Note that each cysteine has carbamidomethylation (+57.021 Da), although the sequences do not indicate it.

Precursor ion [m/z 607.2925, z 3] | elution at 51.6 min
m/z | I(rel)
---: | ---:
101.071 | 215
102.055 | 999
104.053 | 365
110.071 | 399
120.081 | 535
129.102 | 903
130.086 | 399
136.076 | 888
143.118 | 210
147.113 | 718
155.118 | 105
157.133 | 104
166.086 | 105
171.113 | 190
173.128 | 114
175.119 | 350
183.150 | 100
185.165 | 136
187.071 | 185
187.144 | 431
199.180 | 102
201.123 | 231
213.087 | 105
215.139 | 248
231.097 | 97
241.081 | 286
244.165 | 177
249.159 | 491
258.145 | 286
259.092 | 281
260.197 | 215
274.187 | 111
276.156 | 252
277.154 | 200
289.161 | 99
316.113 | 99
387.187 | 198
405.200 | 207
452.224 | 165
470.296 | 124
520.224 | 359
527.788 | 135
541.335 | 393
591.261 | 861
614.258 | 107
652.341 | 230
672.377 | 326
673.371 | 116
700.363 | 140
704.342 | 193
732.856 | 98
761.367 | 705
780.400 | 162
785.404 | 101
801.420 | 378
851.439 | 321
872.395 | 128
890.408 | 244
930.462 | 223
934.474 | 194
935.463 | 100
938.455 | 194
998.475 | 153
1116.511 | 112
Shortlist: {"KLEVAMEEEGLADEEK": 0.99}
Modified residues: none
Elemental formula: C76H126N18O31S
Mass error: -0.0 ppm
Intensity explained: 49%
Bond coverage: 12 of 15
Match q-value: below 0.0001
Protein match: Serine/threonine-protein kinase 38-like (STK38L, Q9Y2H1)
Residues: 48-63
Neutral mass: 1818.856 Da
Peak identities: {"147.113": "y(1)", "276.156": "y(2)", "405.200": "y(3)", "520.224": "y(4)", "591.261": "y(5)", "704.342": "y(6)", "761.367": "y(7)", "890.408": "y(8)", "470.296": "b(4)", "541.335": "b(5)", "672.377": "b(6)", "801.420": "b(7)", "930.462": "b(8)", "1116.511": "b(10)", "129.102": "y(1)-H2O", "130.086": "y(1)-NH3", "258.145": "y(2)-H2O", "387.187": "y(3)-H2O", "872.395": "y(8)-H2O", "316.113": "int. EEG", "102.055": "immonium E", "104.053": "immonium M"}

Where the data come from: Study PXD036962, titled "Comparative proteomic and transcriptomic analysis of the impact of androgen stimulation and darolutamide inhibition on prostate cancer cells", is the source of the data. Sample organism: Homo sapiens. Sample conditions: strain: VCaP; material: prostate cancer cell line. Proteolysis: trypsin. MS2 spectra: HCD, acquired on Q Exactive Plus.